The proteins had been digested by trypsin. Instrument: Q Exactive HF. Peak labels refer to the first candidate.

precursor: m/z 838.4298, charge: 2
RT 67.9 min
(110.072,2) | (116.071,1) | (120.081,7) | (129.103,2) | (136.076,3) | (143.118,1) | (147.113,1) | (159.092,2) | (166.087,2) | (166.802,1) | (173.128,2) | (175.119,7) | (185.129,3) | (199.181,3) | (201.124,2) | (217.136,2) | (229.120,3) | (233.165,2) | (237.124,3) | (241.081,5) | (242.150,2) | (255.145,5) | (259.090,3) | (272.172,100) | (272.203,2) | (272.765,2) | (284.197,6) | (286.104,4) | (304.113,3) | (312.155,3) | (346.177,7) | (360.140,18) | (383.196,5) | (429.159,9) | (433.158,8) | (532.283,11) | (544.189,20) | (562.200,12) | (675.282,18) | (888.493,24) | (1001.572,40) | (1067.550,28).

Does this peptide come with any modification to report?
Yes, it is modified: acetylation on the N-terminus.

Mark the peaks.
175.12: y1+, 272.17: y2+, 888.49: y7+, 1001.57: y8+, 259.09: b2+, 360.14: b3+, 562.20: b5+, 675.28: b6+, 255.15: y2-NH3+, 241.08: b2-H2O+, 429.16: b4-H2O+, 544.19: b5-H2O+, 201.12: internal DL-CO, 229.12: internal DL, 242.15: internal IQ, 286.10: internal TSD-H2O, 304.11: internal TSD, 433.16: internal ETSD, 120.08: immonium F

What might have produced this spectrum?
[Acetyl]-SETSDLIQFLLDPR
Estimated probability: 99%

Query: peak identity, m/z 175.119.
You are looking at y1+ at m/z 175.119, which corresponds to the last residue (R), charge 1+.

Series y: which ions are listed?
y1, y2, y7 and y8.

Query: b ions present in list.
b2, b3, b5 and b6.

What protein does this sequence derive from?
Protein HGH1 homolog (PPAR00522_LOCUS2168, A0A7S0YAH4, Polytomella parva), residues 2 to 15.